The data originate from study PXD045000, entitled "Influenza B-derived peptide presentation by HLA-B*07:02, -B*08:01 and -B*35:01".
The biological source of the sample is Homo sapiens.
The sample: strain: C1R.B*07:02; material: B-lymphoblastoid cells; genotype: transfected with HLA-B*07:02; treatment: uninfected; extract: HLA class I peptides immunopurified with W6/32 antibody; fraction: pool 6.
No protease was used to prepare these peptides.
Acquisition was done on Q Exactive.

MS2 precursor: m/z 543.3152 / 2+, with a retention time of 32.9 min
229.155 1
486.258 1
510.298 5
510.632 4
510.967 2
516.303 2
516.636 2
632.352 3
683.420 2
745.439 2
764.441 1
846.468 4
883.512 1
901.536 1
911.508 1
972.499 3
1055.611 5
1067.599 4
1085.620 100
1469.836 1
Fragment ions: {"632.352": "y6", "745.439": "y7", "901.536": "y8", "764.441": "b8", "911.508": "b9", "883.512": "a9", "1085.620": "prec"}
Proposed peptides: {"SPRLPVGGFR": "strong"}
Modified residues: none
Elemental formula: C49H80N16O12
Cleavages seen: 5 of 9
Neutral mass: 1084.616 Da
Stretches of unproven order: S1-P2, P5-G8